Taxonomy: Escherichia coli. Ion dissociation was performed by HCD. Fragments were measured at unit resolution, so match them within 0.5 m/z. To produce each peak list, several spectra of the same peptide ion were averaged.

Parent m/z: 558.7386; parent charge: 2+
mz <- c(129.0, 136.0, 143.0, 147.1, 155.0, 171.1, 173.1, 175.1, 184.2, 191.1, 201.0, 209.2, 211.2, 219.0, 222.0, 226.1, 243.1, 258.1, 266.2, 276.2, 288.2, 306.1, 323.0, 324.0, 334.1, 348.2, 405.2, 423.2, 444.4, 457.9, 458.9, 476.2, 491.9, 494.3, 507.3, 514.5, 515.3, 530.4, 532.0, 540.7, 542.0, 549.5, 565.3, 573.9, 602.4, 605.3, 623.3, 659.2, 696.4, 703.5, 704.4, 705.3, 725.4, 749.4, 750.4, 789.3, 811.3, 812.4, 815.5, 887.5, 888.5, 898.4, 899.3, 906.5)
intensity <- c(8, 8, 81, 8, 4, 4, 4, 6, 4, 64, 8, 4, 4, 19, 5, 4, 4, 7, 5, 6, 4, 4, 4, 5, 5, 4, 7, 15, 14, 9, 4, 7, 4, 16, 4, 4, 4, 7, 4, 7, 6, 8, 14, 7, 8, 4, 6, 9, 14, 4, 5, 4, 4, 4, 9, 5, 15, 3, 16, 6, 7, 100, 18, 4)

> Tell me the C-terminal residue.
Lysine, symbol K.

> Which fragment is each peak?
147.1 y1, 191.1 a2, 201.0 b2-H2O, 219.0 b2, 276.2 y2, 306.1 b3, 405.2 y3-H2O, 423.2 y3, 476.2 y4-H2O, 494.3 y4, 549.5 prec-H2O++, 565.3 y5, 623.3 b6, 696.4 y6, 811.3 y7, 812.4 y7 M+1, 898.4 y8, 899.3 y8 M+1

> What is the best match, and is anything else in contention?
{"SMSDMAAFEK": "99%"}